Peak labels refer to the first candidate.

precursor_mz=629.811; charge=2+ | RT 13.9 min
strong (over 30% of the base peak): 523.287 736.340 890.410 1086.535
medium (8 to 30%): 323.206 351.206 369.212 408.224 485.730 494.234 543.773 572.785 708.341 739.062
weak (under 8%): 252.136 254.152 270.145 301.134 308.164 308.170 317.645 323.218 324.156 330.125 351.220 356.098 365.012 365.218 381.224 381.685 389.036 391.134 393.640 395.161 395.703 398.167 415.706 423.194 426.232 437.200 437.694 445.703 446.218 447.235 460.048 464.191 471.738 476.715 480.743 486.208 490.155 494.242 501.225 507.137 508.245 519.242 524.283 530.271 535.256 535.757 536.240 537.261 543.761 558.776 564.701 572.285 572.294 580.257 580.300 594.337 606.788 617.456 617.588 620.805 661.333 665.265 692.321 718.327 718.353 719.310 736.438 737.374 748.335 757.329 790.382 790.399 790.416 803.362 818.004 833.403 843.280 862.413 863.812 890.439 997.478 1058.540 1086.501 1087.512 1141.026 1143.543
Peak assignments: y4 = 369.212; y5 = 426.232; y6 = 523.287; b3 = 308.170; b8 = 736.340; b9 = 833.403; b10 = 890.410; b10²⁺ = 445.703; b11²⁺ = 494.234; b12 = 1086.535; b12²⁺ = 543.773; b13 = 1143.543; b13²⁺ = 572.285; y3-H2O = 254.152; y12-H2O²⁺ = 535.757; y12-NH3²⁺ = 536.240; b8-H2O = 718.327; b8-NH3 = 719.310; b10-NH3²⁺ = 437.200; b11-NH3²⁺ = 485.730; b12-NH3²⁺ = 535.256; a8 = 708.341; a10 = 862.413; a12 = 1058.540; prec-H2O²⁺ = 620.805; PGP internal = 252.136; PGPVG internal = 408.224
Matches:
  GLHGDQGAPGPVGP [confident]
PTMs: none
Chemical formula: C54H83N17O18
Calculated monoisotopic mass: 1257.6102 Da
Share of listed intensity explained: 52%
Cleavages seen: 7 of 13
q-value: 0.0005
Protein's organism: Mus musculus
Observed mass: 1257.607 Da
Order not shown by the fragments: G1-H3, G4-A8

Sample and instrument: The sample material stems from Mus musculus. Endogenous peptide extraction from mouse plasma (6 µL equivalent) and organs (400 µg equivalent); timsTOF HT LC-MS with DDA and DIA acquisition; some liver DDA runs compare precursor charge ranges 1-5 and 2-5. Recorded for this sample: material: plasma; extract: endogenous peptide extract. The samples were not digested with a protease. The mass spectrometer used for acquisition was timsTOF HT.